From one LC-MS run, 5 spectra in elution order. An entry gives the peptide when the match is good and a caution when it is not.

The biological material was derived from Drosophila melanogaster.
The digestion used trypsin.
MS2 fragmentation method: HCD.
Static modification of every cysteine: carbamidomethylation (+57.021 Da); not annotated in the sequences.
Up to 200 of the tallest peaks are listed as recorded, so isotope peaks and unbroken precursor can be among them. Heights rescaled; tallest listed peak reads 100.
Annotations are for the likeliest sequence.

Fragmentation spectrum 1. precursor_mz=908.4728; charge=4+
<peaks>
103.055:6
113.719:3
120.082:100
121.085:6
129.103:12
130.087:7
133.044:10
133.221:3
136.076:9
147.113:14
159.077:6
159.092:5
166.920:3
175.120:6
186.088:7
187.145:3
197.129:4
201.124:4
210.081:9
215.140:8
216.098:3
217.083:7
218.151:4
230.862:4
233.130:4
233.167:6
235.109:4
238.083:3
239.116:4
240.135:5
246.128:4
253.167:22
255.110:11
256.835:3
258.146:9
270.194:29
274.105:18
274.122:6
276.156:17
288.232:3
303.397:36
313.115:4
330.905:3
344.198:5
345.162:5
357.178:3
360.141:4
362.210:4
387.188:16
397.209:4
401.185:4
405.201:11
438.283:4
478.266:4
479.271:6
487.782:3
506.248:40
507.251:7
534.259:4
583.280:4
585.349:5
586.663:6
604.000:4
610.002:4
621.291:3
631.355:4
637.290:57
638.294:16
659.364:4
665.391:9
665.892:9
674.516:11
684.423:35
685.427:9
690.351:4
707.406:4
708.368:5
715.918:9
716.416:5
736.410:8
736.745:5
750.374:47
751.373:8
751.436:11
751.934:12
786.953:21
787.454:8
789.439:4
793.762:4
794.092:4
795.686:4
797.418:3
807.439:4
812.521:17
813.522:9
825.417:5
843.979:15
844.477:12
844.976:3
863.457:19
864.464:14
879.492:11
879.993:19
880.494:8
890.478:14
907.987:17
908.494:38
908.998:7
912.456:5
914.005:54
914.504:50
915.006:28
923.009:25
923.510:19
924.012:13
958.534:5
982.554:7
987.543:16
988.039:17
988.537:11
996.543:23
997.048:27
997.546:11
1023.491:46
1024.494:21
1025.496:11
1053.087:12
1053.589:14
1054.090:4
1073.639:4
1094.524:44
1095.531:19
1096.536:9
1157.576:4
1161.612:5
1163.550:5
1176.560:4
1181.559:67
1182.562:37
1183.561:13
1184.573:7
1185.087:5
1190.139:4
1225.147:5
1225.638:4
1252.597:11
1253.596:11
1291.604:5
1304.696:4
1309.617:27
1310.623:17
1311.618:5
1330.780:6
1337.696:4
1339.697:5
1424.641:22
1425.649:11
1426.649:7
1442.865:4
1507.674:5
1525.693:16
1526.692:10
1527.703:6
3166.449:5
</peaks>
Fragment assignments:
| m/z | ion |
|---|---|
| 147.113 | y1 +K |
| 276.156 | y2 +E |
| 405.201 | y3 +E |
| 506.248 | y4 +T |
| 637.290 | y5 +M |
| 750.374 | y6 +I |
| 863.457 | y7 +I |
| 1023.491 | y8 +C |
| 1094.524 | y9 +A |
| 1181.559 | y10 +S |
| 1252.597 | y11 +A |
| 1309.617 | y12 +G |
| 1424.641 | y13 +D |
| 1525.693 | y14 +T |
| 270.194 | b2 +LR |
| 438.283 | b4 +PA |
| 585.349 | b5 +F |
| 684.423 | b6 +V |
| 812.521 | b7 +K |
| 665.391 | b12++ |
| 715.918 | b13++ +T |
| 751.436 | b14++ +A |
| 786.953 | b15++ +A |
| 843.979 | b16++ +N |
| 879.492 | b17++ +A |
| 586.663 | b17+++ |
| 923.009 | b18++ +S |
| 996.543 | b19++ +F |
| 1053.087 | b20++ +L |
| 1225.147 | b24++ |
| 129.103 | y1-H2O |
| 130.087 | y1-NH3 |
| 258.146 | y2-H2O |
| 387.188 | y3-H2O |
| 1163.550 | y10-H2O |
| 1291.604 | y12-H2O |
| 1507.674 | y14-H2O |
| 253.167 | b2-NH3 |
| 175.120 | b3-H2O++ |
| 707.406 | b13-NH3++ |
| 914.005 | b18-H2O++ |
| 987.543 | b19-H2O++ |
| 159.077 | internal-GT |
| 186.088 | internal-AN |
| 187.145 | internal-LT-CO |
| 197.129 | internal-LT-H2O |
| 201.124 | internal-TV |
| 215.140 | internal-LT |
| 216.098 | internal-GAS |
| 217.083 | internal-TD |
| 235.109 | internal-SF |
| 246.128 | internal-CI-CO |
| 274.105 | internal-TDG |
| 274.122 | internal-CI |
| 344.198 | internal-FLT-H2O |
| 345.162 | internal-ACI |
| 360.141 | internal-TEE |
| 362.210 | internal-FLT |
| 120.082 | F immonium |
| 133.044 | C(cam) immonium |
| 136.076 | Y immonium |
| 121.085 | F immonium isotope |
| 507.251 | y4 isotope |
| 638.294 | y5 isotope |
| 665.892 | b12++ isotope |
| 685.427 | b6 isotope |
| 716.416 | b13++ isotope |
| 751.373 | y6 isotope |
| 751.934 | b14++ isotope |
| 787.454 | b15++ isotope |
| 813.522 | b7 isotope |
| 844.477 | b16++ isotope |
| 844.976 | b16++ 2nd isotope |
| 864.464 | y7 isotope |
| 879.993 | b17++ isotope |
| 880.494 | b17++ 2nd isotope |
| 914.504 | b18-H2O++ isotope |
| 915.006 | b18-H2O++ 2nd isotope |
| 923.510 | b18++ isotope |
| 924.012 | b18++ 2nd isotope |
| 988.039 | b19-H2O++ isotope |
| 988.537 | b19-H2O++ 2nd isotope |
| 997.048 | b19++ isotope |
| 997.546 | b19++ 2nd isotope |
| 1024.494 | y8 isotope |
| 1025.496 | y8 2nd isotope |
| 1053.589 | b20++ isotope |
| 1054.090 | b20++ 2nd isotope |
| 1095.531 | y9 isotope |
| 1096.536 | y9 2nd isotope |
| 1182.562 | y10 isotope |
| 1183.561 | y10 2nd isotope |
| 1184.573 | y10 3rd isotope |
| 1225.638 | b24++ isotope |
| 1253.596 | y11 isotope |
| 1310.623 | y12 isotope |
| 1311.618 | y12 2nd isotope |
| 1425.649 | y13 isotope |
| 1426.649 | y13 2nd isotope |
| 1526.692 | y14 isotope |
| 1527.703 | y14 2nd isotope |
Best match: LRPAFVKPYGTVTAANASFLTDGASACIIMTEEK isolated at M+1
Confidence: 0.99
Close rivals: none

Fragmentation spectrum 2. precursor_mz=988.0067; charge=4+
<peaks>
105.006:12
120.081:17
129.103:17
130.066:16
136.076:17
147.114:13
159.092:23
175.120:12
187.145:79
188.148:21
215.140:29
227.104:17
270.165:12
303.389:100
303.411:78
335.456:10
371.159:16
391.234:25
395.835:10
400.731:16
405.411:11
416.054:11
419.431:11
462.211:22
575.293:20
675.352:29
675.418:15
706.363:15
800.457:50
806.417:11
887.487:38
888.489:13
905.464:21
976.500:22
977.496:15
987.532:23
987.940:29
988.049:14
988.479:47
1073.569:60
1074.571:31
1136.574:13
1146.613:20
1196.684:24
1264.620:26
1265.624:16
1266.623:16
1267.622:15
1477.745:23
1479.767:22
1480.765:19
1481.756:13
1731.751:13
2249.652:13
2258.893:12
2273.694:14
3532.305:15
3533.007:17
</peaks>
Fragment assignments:
| m/z | ion |
|---|---|
| 147.114 | y1 +K |
| 800.457 | y8 |
| 400.731 | y8++ |
| 887.487 | y9 +S |
| 1073.569 | y10 +W |
| 1196.684 | b11 |
| 129.103 | y1-H2O |
| 371.159 | internal-PTGD |
| 136.076 | Y immonium |
| 159.092 | W immonium |
| 888.489 | y9 isotope |
| 1074.571 | y10 isotope |
Best match: KHQVYIVGGTIPELGENDAIYNTCTVWSPTGDLVAK isolated at M+3
Confidence: 0.35
Close rivals: KHQVYIVGGTIPELGEN(+0.98)DAIYNTCTVWSPTGDLVAK isolated at M+2, 0.20; anything else, 0.45

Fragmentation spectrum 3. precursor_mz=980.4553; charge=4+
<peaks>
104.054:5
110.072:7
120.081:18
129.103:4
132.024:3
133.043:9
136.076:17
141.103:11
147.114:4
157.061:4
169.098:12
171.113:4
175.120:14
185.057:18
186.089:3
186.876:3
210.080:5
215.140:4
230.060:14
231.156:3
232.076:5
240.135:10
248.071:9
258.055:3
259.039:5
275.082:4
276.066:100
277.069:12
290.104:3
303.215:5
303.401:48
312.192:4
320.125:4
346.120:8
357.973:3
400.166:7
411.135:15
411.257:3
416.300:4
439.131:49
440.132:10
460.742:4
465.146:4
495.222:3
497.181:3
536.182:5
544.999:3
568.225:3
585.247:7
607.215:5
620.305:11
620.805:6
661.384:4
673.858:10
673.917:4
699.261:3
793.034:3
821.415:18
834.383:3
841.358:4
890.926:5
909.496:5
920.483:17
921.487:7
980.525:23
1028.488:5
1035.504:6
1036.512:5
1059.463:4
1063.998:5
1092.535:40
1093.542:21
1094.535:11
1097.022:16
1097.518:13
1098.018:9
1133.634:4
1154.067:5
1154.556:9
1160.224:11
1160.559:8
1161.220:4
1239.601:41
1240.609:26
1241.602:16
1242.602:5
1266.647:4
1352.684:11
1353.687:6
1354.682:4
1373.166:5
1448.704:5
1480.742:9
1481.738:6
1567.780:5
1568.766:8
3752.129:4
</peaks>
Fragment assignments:
| m/z | ion |
|---|---|
| 175.120 | y1 +R |
| 303.215 | y2 +K |
| 416.300 | y3 +L |
| 661.384 | y5 +NM |
| 821.415 | y6 +C |
| 920.483 | y7 +V |
| 460.742 | y7++ |
| 1035.504 | y8 +D |
| 1092.535 | y9 +G |
| 1239.601 | y10 +F |
| 620.305 | y10++ |
| 1352.684 | y11 +I |
| 1480.742 | y13 +GA |
| 1567.780 | y14 +S |
| 1028.488 | y18++ |
| 1097.022 | y19++ +H |
| 1266.647 | y22++ +LLI |
| 276.066 | b2 +CD |
| 439.131 | b3 +Y |
| 536.182 | b4 +P |
| 607.215 | b5 +A |
| 258.055 | b2-H2O |
| 133.043 | a1 |
| 248.071 | a2 |
| 411.135 | a3 |
| 141.103 | internal-PA-CO |
| 169.098 | internal-PA |
| 186.089 | internal-NA |
| 215.140 | internal-TL |
| 232.076 | internal-AC |
| 240.135 | internal-PAA |
| 275.082 | internal-CN |
| 320.125 | internal-FGD |
| 346.120 | internal-ACN |
| 400.166 | internal-PAAC |
| 495.222 | internal-IHED |
| 585.247 | internal-PAACNA |
| 104.054 | M immonium |
| 110.072 | H immonium |
| 120.081 | F immonium |
| 136.076 | Y immonium |
| 277.069 | b2 isotope |
| 440.132 | b3 isotope |
| 620.805 | y10++ isotope |
| 921.487 | y7 isotope |
| 1036.512 | y8 isotope |
| 1093.542 | y9 isotope |
| 1097.518 | y19++ isotope |
| 1098.018 | y19++ 2nd isotope |
| 1240.609 | y10 isotope |
| 1241.602 | y10 2nd isotope |
| 1242.602 | y10 3rd isotope |
| 1353.687 | y11 isotope |
| 1354.682 | y11 2nd isotope |
| 1481.738 | y13 isotope |
Best match: CDYPAACNAMETLLIHEDLMSGAIFGDVCNMLKR isolated at M+3
Confidence: 0.95
Close rivals: none

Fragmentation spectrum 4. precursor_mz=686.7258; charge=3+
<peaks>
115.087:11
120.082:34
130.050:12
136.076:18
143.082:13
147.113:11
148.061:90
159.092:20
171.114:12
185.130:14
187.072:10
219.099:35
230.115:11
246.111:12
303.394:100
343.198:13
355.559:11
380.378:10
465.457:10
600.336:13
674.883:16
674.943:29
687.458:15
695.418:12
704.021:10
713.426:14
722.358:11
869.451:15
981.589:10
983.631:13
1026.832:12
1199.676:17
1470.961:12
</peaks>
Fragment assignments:
| m/z | ion |
|---|---|
| 148.061 | y1 +E |
| 219.099 | y2 +A |
| 246.111 | b3 +TGS |
| 600.336 | b6 +LLQ |
| 713.426 | b7 +L |
| 1199.676 | b12 |
| 130.050 | y1-H2O |
| 695.418 | b7-H2O |
| 343.198 | internal-ITQ |
Best match: TGSLLQLITTNGITQLIAAE isolated at M+1
Confidence: 0.90
Close rivals: none

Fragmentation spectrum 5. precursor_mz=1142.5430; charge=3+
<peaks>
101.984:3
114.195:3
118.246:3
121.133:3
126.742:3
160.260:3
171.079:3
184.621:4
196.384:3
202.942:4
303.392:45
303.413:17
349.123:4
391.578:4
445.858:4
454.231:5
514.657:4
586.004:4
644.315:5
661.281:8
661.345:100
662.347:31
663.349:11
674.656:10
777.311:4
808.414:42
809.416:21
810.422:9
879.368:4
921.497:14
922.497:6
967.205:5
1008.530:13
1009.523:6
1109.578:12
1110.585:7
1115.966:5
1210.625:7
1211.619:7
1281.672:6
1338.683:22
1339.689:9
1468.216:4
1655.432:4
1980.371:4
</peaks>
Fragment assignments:
| m/z | ion |
|---|---|
| 661.345 | y5 |
| 808.414 | y6 +F |
| 921.497 | y7 +L |
| 1008.530 | y8 +S |
| 1109.578 | y9 +T |
| 1210.625 | y10 +T |
| 1281.672 | y11 +A |
| 1338.683 | y12 +G |
| 644.315 | y5-NH3 |
| 454.231 | b5-H2O |
| 662.347 | y5 isotope |
| 663.349 | y5 2nd isotope |
| 809.416 | y6 isotope |
| 810.422 | y6 2nd isotope |
| 922.497 | y7 isotope |
| 1110.585 | y9 isotope |
| 1211.619 | y10 isotope |
| 1339.689 | y12 isotope |
Best match: GVDSISCTGM(+15.99)ATICNMGAEIGATTSLFPFNQR isolated at M+3
Confidence: 0.45
Close rivals: GVDSISCTGMATICNM(+15.99)GAEIGATTSLFPFNQR isolated at M+3, 0.40; anything else, 0.15